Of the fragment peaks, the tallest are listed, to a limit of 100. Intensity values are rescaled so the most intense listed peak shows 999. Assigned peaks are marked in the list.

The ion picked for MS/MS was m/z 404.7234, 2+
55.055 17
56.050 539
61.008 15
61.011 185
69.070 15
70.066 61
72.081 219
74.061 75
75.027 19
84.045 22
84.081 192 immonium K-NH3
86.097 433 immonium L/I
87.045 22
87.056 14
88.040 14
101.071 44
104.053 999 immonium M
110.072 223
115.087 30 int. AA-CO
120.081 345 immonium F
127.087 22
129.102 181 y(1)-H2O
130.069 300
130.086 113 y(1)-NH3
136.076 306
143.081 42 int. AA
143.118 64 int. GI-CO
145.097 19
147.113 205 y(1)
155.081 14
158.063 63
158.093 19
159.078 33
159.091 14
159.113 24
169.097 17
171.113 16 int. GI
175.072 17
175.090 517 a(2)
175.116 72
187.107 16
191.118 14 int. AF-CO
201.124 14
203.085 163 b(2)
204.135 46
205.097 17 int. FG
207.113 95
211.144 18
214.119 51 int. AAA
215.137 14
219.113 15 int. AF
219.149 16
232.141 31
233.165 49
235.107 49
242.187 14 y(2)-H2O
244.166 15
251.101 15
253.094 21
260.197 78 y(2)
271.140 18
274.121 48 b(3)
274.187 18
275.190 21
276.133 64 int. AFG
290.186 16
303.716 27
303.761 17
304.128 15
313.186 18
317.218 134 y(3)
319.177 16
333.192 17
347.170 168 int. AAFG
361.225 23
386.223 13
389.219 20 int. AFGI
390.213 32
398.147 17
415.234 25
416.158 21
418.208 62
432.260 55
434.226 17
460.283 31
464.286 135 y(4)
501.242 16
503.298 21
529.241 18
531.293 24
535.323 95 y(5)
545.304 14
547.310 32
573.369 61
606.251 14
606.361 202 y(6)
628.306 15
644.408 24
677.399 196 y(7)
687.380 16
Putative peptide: MAAAFGIK [0.99]
Theoretical neutral mass: 807.4313 Da
Cleavages seen: 7 of 7
Organism: Fructobacillus tropaeoli
Neutral mass: 807.432 Da
Order not fixed by the main ion series: none

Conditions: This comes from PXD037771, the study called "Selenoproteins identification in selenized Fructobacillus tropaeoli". Organism(s): Fructobacillus tropaeoli. Sample details: strain: CRL 2034; material: cell-free extract; medium: MRSf; time: 24 h growth; extract: size-exclusion chromatography selenium peak fraction, trypsin digest. Cleaved with trypsin. Setup: Q Exactive HF, HCD.